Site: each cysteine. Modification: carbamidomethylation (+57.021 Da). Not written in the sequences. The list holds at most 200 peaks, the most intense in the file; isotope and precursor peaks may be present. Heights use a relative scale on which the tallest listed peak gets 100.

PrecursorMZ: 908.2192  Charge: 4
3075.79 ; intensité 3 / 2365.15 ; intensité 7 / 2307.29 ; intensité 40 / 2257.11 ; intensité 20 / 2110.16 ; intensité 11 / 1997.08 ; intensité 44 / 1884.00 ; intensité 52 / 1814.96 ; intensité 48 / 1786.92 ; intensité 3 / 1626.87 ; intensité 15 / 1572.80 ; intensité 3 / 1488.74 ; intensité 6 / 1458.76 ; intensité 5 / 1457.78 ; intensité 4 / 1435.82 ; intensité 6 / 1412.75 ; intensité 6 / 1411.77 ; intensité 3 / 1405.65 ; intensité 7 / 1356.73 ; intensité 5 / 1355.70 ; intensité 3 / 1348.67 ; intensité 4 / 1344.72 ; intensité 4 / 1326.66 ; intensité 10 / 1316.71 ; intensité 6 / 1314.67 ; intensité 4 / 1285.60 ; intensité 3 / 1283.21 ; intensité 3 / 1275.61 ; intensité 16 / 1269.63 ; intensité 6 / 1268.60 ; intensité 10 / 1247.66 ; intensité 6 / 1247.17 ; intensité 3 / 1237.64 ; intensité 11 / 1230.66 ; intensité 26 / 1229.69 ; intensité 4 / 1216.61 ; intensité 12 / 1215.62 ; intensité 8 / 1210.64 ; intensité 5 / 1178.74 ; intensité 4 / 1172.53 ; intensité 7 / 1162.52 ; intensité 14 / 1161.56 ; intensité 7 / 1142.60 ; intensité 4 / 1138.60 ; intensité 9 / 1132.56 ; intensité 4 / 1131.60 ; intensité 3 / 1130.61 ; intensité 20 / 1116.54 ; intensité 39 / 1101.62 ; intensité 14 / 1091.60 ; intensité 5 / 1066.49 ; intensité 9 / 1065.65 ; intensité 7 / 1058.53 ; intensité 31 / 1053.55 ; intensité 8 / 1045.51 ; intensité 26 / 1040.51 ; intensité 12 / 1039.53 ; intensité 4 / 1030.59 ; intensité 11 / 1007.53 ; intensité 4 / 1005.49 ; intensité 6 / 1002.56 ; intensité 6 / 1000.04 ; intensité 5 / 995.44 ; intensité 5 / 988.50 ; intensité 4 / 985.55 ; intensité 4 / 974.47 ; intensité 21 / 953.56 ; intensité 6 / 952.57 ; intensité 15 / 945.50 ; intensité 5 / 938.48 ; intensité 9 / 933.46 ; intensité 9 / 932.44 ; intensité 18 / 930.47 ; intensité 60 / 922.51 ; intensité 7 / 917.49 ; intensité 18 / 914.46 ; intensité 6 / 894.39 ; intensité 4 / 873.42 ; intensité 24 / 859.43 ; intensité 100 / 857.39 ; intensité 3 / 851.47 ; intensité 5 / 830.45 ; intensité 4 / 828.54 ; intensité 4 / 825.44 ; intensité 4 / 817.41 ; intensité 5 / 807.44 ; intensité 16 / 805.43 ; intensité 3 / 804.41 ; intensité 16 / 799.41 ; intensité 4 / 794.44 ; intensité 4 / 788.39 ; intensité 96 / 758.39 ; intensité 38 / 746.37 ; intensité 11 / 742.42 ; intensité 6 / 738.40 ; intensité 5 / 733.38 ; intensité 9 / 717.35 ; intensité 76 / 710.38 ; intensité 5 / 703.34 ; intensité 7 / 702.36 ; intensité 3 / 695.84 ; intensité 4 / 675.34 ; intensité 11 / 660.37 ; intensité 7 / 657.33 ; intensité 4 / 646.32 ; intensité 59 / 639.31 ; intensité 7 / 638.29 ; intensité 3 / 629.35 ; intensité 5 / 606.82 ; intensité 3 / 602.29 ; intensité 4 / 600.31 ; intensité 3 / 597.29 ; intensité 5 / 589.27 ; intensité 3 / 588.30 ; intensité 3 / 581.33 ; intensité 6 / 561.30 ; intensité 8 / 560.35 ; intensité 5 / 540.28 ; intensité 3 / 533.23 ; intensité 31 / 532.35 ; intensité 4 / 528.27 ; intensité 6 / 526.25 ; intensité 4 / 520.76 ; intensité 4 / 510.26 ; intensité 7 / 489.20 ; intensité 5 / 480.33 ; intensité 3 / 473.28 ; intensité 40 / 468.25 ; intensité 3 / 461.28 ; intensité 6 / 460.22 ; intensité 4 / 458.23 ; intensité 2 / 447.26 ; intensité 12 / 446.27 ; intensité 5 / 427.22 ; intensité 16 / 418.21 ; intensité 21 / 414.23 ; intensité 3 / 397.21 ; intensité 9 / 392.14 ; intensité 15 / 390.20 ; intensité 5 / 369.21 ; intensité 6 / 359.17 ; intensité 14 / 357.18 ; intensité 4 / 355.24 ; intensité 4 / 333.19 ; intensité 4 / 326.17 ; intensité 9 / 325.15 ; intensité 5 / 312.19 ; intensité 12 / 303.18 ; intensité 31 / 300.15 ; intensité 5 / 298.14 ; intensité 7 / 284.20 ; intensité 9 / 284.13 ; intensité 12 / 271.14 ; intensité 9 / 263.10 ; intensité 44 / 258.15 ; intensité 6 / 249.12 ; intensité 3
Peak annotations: 303.18 = y3+ | 418.21 = y4+ | 533.23 = y5+ | 646.32 = y6+ | 717.35 = y7+ | 788.39 = y8+ | 859.43 = y9+ | 930.47 = y10+ | 1058.53 = y11+ | 2307.29 = y22+ | 1247.17 = y24++ | 263.10 = b2+ | 392.14 = b3+ | 489.20 = b4+ | 602.29 = b5+ | 703.34 = b6+ | 1040.51 = y11-H2O+ | 520.76 = y11-H2O++ | 2257.11 = b20-H2O+ | 675.34 = a6+ | 249.12 = TF internal | 271.14 = AQA internal | 284.13 = ADP internal | 312.19 = PLT internal | 397.21 = ADPL internal | 427.22 = PLTD internal | 480.33 = PLLR internal | 528.27 = PLTDT internal
Putative IDs:
1. DFEPLTDTFAADPLLRPLFDLLAQAAAALDDAGR	90%
Formula: C164H253N41O52
Calculated monoisotopic mass: 3628.8413 Da
Mass error: +1.8 ppm
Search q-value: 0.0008
From protein: 2OG-Fe dioxygenase family protein (SRIMR7_09500, A0ABY3YYJ8)
Protein positions: 117-150
Precursor neutral mass: 3628.848 Da
Order not shown by the fragments: D1-F2, D7-A10, A11-D12, P13-A23, A32-R34

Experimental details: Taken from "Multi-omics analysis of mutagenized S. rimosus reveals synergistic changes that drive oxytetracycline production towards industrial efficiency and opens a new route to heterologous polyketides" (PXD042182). Sample source (organism): Streptomyces rimosus subsp. rimosus. Digest: trypsin. Instrument | Q Exactive HF. Note that fragments of known charge are reported as if singly charged.